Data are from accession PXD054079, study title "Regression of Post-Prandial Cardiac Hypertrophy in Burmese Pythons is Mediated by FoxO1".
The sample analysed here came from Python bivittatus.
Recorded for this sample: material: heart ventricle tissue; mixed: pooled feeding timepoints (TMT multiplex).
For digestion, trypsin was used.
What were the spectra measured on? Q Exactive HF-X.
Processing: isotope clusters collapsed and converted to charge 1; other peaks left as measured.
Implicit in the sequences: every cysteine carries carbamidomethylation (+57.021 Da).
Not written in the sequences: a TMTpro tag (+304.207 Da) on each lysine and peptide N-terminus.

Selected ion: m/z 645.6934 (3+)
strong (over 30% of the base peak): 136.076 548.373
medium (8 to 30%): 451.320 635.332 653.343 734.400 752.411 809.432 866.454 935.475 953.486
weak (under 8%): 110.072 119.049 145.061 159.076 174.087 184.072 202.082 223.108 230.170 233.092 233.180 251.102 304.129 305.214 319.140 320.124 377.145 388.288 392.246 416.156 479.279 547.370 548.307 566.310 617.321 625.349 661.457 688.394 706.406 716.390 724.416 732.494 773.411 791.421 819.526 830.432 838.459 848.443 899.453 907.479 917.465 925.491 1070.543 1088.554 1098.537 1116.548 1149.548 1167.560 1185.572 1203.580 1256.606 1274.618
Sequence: SSSSVGGSYSALPK, probability 99%
Monoisotopic mass: 1934.0606 Da
Share of listed intensity explained: 87%
Bonds covered: 13 of 13
Measured neutral mass: 1934.058 Da
Residues whose order the peaks leave open: none
Annotated peaks: [(136.076, "imm. Y"), (145.061, "int(GS)"), (159.076, "int(SA)"), (184.072, "int(GGS-18)"), (202.082, "int(GGS)"), (223.108, "int(SY-28)"), (233.092, "int(SY-18)"), (251.102, "int(SY)"), (305.214, "whole tag"), (392.246, "b1"), (451.320, "y1"), (479.279, "b2"), (548.373, "y2"), (566.310, "b3"), (625.349, "a4"), (635.332, "b4-18"), (653.343, "b4"), (661.457, "y3"), (724.416, "a5"), (732.494, "y4"), (734.400, "b5-18"), (752.411, "b5"), (791.421, "b6-18"), (809.432, "b6"), (819.526, "y5"), (838.459, "a7"), (848.443, "b7-18"), (866.454, "b7"), (925.491, "a8"), (935.475, "b8-18"), (953.486, "b8"), (1088.554, "a9"), (1098.537, "b9-18"), (1116.548, "b9"), (1185.572, "b10-18"), (1203.580, "b10"), (1256.606, "b11-18"), (1274.618, "b11")]